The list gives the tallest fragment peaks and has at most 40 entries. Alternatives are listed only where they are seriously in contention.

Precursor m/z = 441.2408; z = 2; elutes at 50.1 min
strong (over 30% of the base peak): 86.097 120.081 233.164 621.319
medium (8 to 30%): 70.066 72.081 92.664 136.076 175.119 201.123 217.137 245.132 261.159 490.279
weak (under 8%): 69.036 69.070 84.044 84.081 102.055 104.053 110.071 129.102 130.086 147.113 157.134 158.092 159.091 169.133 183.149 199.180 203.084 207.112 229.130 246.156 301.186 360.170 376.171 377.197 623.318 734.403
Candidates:
#1 FIMLMAR - 99%
PTMs: none | Theoretical neutral mass: 880.4663 Da | Precursor error: +0.8 ppm | Bond coverage: 6 of 6 | From protein: Protein S100-A9 (S100A9, P06702) | Residues: 79-85 | Organism: Homo sapiens | Observed mass: 880.467 Da | Specificity: one end was not made by the enzyme | Order not fixed by the main ion series: none
Marked peaks: 86.097 = imm L/I | 104.053 = imm M | 120.081 = imm F | 158.092 = y1-NH3 | 175.119 = y1 | 203.084 = internal MA | 217.137 = internal IM-CO | 229.130 = y2-NH3 | 233.164 = a2 | 245.132 = internal IM | 246.156 = y2 | 261.159 = b2 | 360.170 = y3-NH3 | 376.171 = internal MLM | 377.197 = y3 | 490.279 = y4 | 621.319 = y5 | 734.403 = y6

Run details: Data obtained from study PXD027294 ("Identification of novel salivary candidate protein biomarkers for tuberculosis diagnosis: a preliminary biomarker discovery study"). The sample originates from Homo sapiens. Salivary proteins methanol/chloroform precipitated, FASP trypsin digestion, C18 desalting; nanoLC C18 (60 min 6-40% acetonitrile gradient) on Q Exactive Orbitrap, top-10 data-dependent acquisition, positive mode. Experimental condition: material: saliva. The proteins had been digested by trypsin. Acquisition: HCD on Q Exactive.